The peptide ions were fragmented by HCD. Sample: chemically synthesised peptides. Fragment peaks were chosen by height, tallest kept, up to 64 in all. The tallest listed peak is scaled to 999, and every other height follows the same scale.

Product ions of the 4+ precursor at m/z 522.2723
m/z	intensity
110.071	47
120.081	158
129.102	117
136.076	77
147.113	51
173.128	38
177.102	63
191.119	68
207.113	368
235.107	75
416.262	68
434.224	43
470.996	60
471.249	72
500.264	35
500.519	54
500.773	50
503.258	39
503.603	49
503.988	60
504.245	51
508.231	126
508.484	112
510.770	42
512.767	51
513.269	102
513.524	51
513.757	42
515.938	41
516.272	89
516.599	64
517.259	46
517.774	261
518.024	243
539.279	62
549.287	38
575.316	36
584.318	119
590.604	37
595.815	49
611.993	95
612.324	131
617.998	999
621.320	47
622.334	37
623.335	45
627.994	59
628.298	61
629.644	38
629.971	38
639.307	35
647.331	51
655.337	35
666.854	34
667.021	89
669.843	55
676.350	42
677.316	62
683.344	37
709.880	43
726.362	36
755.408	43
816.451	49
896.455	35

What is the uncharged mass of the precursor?
The value is 2085.060 Da, the product of (m/z − 1.00728) and 4.

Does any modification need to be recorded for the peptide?
None.

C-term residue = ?
Lysine [K].

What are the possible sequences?
#1 SFTFRSGLIGHQAIHTGEK (fairly confident)

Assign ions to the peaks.
- 147.11: y1 +K
- 434.22: y4 +TGE
- 755.41: y7 +AIH
- 510.77: y9 2+ +HQ
- 539.28: y10 2+ +G
- 595.82: y11 2+ +I
- 584.32: y16 3+
- 618.00: y17 3+ +T
- 667.02: y18 3+ +F
- 500.52: y18 4+
- 235.11: b2 +SF
- 726.36: b6
- 896.46: b8 +GL
- 647.33: b18 3+
- 129.10: y1-H2O
- 621.32: b5-H2O
- 207.11: a2
- 517.77: precursor-H2O 4+
- 518.02: precursor-NH3 4+
- 110.07: imm(H)
- 120.08: imm(F)
- 500.77: y18 4+ 13C